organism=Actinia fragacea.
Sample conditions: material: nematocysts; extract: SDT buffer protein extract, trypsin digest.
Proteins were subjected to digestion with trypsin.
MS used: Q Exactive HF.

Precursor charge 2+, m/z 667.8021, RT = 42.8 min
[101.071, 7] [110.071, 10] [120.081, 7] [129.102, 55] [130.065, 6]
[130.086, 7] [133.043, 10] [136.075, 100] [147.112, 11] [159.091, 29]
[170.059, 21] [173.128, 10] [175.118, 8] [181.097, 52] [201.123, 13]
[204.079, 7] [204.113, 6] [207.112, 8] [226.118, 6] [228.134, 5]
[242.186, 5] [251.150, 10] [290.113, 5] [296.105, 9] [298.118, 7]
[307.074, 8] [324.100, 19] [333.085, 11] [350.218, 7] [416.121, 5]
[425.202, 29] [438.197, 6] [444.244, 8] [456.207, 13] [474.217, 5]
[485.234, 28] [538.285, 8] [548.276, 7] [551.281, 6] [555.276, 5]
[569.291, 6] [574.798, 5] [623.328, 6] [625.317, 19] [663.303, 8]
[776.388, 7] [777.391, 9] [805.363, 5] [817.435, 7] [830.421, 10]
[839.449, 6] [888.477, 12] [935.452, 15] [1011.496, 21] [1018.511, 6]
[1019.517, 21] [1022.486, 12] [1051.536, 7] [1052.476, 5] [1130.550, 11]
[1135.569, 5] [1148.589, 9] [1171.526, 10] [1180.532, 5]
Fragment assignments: 425.202 [y3 +KDY]; 538.285 [y4 +I]; 625.317 [y5 +S]; 839.449 [y7 +TI]; 1011.496 [y9 +GD]; 1171.526 [y10 +C[Carbamidomethyl]]; 324.100 [b2 +YC[Carbamidomethyl]]; 296.105 [a2]; 333.085 [int. C[Carbamidomethyl]GD]; 444.244 [int. SIKD]; 133.043 [immonium C(cam)]; 136.075 [immonium Y]
Leading candidate: YC[Carbamidomethyl]GDTISIKDY
Probability: 99%
PTMs: carbamidomethylation on C2; Precursor mass error: +2.7 ppm; Share of listed intensity explained: 31%; Bond coverage: 6 of 10; Protein: Uncharacterized protein LOC116308740 (LOC116308740, A0A6P8JFH8); Order taken from the database: G3-D4, T5-I6, K9-Y11